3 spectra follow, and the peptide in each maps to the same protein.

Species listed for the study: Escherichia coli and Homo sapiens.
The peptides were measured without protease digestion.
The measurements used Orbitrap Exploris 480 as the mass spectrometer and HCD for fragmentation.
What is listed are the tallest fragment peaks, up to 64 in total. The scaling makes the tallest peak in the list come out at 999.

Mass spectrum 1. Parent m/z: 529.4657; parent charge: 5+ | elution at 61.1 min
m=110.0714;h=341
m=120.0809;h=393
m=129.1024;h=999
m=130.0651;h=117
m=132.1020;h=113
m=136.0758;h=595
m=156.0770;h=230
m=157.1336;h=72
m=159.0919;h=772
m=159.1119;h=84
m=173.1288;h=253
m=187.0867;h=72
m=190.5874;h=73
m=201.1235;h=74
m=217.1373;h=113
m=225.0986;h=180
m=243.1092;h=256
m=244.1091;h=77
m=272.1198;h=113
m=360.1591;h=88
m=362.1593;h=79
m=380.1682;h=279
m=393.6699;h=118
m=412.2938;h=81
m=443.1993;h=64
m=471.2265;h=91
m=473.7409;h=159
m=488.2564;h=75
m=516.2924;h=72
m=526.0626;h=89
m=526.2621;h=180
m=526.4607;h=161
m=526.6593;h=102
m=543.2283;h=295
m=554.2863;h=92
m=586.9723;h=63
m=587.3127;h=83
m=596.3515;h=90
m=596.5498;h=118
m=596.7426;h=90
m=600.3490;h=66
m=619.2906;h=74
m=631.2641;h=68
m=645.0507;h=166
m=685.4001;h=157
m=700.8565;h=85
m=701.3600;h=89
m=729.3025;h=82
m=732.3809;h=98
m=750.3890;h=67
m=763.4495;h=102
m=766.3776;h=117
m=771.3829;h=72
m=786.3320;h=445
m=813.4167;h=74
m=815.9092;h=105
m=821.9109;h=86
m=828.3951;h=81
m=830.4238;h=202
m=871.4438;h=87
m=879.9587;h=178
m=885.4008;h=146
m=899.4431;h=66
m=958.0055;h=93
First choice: KMLDMLKQTGRPEMVVGWYHSH
Conf.: 0.99
Fragment matches:
| m/z | ion |
|---|---|
| 156.0770 | y1 |
| 243.1092 | y2 |
| 380.1682 | y3 |
| 190.5874 | y3++ |
| 543.2283 | y4 |
| 272.1198 | y4++ |
| 786.3320 | y6 |
| 393.6699 | y6++ |
| 885.4008 | y7 |
| 443.1993 | y7++ |
| 828.3951 | y14++ |
| 488.2564 | b4 |
| 619.2906 | b5 |
| 732.3809 | b6 |
| 830.4238 | b14++ |
| 879.9587 | b15++ |
| 586.9723 | b15+++ |
| 958.0055 | b17++ |
| 225.0986 | y2-H2O |
| 362.1593 | y3-H2O |
| 471.2265 | b4-NH3 |
| 821.9109 | b14-NH3++ |
| 871.4438 | b15-NH3++ |
| 526.0626 | precursor-NH3^5 |
| 244.1091 | int GW |
| 360.1591 | int MLD |
| 110.0714 | immonium H |
| 136.0758 | immonium Y |
| 159.0919 | immonium W |
| 526.2621 | precursor-NH3^5 iso1 |
| 526.4607 | precursor-NH3^5 iso2 |
| 526.6593 | precursor-NH3^5 iso3 |

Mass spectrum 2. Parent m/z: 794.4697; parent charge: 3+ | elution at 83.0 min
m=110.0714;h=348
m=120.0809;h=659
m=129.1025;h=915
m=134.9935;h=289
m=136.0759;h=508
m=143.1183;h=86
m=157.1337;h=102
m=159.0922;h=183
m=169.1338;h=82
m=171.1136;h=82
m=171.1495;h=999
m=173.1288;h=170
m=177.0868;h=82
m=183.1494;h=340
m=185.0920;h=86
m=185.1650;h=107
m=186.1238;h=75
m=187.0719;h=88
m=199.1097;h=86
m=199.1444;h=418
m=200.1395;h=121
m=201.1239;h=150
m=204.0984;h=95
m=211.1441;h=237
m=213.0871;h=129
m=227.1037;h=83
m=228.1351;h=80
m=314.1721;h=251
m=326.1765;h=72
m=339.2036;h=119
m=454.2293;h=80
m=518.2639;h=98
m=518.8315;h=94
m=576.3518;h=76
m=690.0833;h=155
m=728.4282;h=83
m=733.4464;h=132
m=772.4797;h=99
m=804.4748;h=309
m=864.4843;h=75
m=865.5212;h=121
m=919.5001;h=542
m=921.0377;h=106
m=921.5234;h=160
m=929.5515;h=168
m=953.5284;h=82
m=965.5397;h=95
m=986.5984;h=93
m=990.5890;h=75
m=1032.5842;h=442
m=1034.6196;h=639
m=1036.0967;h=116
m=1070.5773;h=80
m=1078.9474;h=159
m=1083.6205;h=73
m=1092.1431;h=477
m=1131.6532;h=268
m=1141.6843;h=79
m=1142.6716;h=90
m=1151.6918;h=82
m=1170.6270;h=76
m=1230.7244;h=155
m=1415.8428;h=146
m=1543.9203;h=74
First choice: VVDPIQSVKGKVVIDAFRLINA
Conf.: 0.99
Fragment matches:
| m/z | ion |
|---|---|
| 204.0984 | y2 |
| 804.4748 | y7 |
| 919.5001 | y8 |
| 1032.5842 | y9 |
| 1131.6532 | y10 |
| 1230.7244 | y11 |
| 1415.8428 | y13 |
| 1543.9203 | y14 |
| 772.4797 | y14++ |
| 865.5212 | y16++ |
| 929.5515 | y17++ |
| 1034.6196 | y19++ |
| 690.0833 | y19+++ |
| 1092.1431 | y20++ |
| 728.4282 | y20+++ |
| 199.1444 | b2 |
| 314.1721 | b3 |
| 1151.6918 | b11 |
| 187.0719 | y2-NH3 |
| 921.0377 | y17-NH3++ |
| 1083.6205 | y20-NH3++ |
| 171.1495 | a2 |
| 183.1494 | int PI-CO |
| 185.0920 | int DP-CO |
| 186.1238 | int KG |
| 200.1395 | int IN-CO |
| 211.1441 | int PI |
| 213.0871 | int DP |
| 228.1351 | int IN |
| 339.2036 | int PIQ |
| 454.2293 | int DPIQ |
| 120.0809 | immonium F |

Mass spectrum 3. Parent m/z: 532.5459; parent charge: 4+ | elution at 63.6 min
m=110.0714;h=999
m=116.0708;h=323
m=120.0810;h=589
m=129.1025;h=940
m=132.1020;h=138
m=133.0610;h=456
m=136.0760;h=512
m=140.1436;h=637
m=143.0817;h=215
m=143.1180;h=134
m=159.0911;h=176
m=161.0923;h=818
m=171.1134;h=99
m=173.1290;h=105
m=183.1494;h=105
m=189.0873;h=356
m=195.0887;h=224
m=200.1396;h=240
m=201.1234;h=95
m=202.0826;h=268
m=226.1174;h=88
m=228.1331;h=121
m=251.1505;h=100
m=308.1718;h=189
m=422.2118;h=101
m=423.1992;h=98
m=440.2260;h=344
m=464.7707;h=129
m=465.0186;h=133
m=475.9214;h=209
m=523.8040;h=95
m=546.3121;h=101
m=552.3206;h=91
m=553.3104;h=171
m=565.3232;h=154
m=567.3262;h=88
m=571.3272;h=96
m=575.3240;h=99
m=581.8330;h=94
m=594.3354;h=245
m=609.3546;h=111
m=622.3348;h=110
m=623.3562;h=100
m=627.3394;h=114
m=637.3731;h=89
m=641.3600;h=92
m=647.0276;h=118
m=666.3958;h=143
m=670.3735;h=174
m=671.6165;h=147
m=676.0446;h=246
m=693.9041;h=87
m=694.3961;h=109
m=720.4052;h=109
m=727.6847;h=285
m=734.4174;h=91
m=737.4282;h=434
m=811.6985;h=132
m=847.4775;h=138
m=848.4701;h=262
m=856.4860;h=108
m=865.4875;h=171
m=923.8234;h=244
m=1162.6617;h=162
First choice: TSNLGHLNKPSIQALIHGLN
Conf.: 0.99
Fragment matches:
| m/z | ion |
|---|---|
| 133.0610 | y1 |
| 440.2260 | y4 |
| 553.3104 | y5 |
| 666.3958 | y6 |
| 737.4282 | y7 |
| 865.4875 | y8 |
| 1162.6617 | y11 |
| 581.8330 | y11++ |
| 552.3206 | y15+++ |
| 856.4860 | y16++ |
| 571.3272 | y16+++ |
| 676.0446 | y19+++ |
| 189.0873 | b2 |
| 228.1331 | y2-H2O |
| 423.1992 | y4-NH3 |
| 720.4052 | y7-NH3 |
| 848.4701 | y8-NH3 |
| 637.3731 | y12-NH3++ |
| 693.9041 | y13-H2O++ |
| 694.3961 | y13-NH3++ |
| 847.4775 | y16-H2O++ |
| 161.0923 | a2 |
| 143.1180 | int LG-CO |
| 171.1134 | int LG |
| 173.1290 | int SI-CO |
| 195.0887 | int GH |
| 201.1234 | int SI |
| 202.0826 | int SN |
| 251.1505 | int HL |
| 308.1718 | int LGH |
| 110.0714 | immonium H |

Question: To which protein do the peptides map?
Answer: 26S proteasome non-ATPase regulatory subunit 14 (PSMD14, O00487, Homo sapiens).

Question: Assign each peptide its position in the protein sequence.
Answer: KMLDMLKQTGRPEMVVGWYHSH (94-115), VVDPIQSVKGKVVIDAFRLINA (144-165), TSNLGHLNKPSIQALIHGLN (178-197).

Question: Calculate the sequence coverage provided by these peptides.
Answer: 64 of 310 residues covered (21%).